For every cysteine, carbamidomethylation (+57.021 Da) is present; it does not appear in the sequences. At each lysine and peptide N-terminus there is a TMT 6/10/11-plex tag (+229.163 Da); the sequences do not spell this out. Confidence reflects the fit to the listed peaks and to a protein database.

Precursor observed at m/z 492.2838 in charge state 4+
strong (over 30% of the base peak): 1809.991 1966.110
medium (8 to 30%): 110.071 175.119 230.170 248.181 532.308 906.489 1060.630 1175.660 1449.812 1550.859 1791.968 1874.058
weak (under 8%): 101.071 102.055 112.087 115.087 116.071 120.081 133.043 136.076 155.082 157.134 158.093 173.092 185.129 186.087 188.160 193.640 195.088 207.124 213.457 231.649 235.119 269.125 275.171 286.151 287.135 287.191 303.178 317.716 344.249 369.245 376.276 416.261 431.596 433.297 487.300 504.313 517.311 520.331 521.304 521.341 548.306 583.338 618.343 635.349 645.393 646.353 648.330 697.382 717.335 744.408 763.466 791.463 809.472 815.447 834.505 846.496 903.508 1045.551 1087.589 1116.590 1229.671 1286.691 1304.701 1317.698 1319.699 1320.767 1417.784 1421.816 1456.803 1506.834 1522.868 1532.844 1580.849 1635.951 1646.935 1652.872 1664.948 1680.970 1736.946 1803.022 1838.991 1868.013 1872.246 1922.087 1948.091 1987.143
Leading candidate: RYLEN[Deamidated]GKETLQR
Probability correct: 0.99
Next best: -
PTMs: deamidation on N5
Chemical formula: C80[13C]8H146N22[15N]2O26
Bonds covered: 10 of 11
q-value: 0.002
Measured neutral mass: 1965.106 Da
Assignments: 101.071 [Imm-Q]; 102.055 [Imm-E]; 112.087 [Imm-R-NH3]; 136.076 [Imm-Y]; 158.093 [y1-NH3]; 175.119 [y1]; 193.640 [b1^2]; 230.170 [whole tag]; 275.171 [b2^2]; 286.151 [y2-NH3]; 303.178 [y2]; 416.261 [y3]; 517.311 [y4]; 521.341 [a2]; 532.308 [b2-NH3]; 645.393 [b3-NH3]; 646.353 [y5]; 763.466 [a4]; 791.463 [b4]; 906.489 [b5]; 1060.630 [y7]; 1175.660 [y8]; 1286.691 [y9-H2O]; 1304.701 [y9]; 1320.767 [b7]; 1417.784 [y10]; 1421.816 [a8]; 1449.812 [b8]; 1522.868 [a9]; 1532.844 [b9-H2O]; 1550.859 [b9]; 1580.849 [y11]; 1966.110 [parent]

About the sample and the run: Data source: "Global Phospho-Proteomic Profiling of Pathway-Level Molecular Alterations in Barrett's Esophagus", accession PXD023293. The sample under study is from Homo sapiens. Peptides were produced with trypsin as the protease. The measurements were made on Q Exactive HF-X. Note that fragments of known charge are reported as if singly charged.